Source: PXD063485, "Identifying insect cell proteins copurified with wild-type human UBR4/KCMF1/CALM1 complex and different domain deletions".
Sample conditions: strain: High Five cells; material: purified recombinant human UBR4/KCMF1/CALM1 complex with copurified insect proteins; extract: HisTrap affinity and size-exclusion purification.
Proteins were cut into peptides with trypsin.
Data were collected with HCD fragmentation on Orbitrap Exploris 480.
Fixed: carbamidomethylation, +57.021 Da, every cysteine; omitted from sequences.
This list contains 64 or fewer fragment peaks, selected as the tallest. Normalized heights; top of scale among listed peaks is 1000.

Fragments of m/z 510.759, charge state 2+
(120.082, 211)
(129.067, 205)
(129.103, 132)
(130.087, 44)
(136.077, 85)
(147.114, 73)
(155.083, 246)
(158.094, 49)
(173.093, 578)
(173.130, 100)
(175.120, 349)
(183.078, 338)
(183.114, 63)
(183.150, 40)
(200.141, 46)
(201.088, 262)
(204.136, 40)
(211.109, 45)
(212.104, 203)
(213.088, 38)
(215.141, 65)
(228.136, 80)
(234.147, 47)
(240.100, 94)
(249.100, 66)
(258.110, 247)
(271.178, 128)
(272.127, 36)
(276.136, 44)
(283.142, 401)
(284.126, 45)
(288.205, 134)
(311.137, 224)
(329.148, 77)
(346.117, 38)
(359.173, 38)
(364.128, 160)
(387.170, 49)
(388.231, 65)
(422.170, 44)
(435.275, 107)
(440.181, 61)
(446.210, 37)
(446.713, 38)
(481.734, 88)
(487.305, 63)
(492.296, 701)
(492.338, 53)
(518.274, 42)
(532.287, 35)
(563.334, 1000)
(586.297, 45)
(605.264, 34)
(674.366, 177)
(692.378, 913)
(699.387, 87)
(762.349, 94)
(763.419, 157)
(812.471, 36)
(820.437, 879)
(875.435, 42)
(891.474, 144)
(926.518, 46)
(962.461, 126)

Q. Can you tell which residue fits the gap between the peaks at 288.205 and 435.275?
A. The peaks are 147.070 apart, matching phenylalanine (F) with residue mass 147.068.

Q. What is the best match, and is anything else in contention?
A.
- EAGAEAGFLR [99%]

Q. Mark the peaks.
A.
ion	m/z
y1	175.120
y2	288.205
y3	435.275
y4	492.296
y5	563.334
y6	692.378
y7	763.419
y8	820.437
y9	891.474
b2	201.088
b3	258.110
b4	329.148
y1-NH3	158.094
y2-NH3	271.178
y6-H2O	674.366
b2-H2O	183.078
b3-H2O	240.100
b4-H2O	311.137
b5-H2O	440.181
a2	173.093
int. AG	129.067
int. AEA	272.127
int. AGF	276.136
imm. F	120.082

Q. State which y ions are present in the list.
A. y1, y2, y3, y4, y5, y6, y7, y8 and y9.

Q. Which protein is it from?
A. [histone H3]-trimethyl-L-lysine(4) demethylase (LOC113495873, A0A7E5VQQ5), residues 1075 to 1084.

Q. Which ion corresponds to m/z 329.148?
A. m/z 329.148 is labelled b4, which refers to the first 4 residues (EAGA), charge 1+.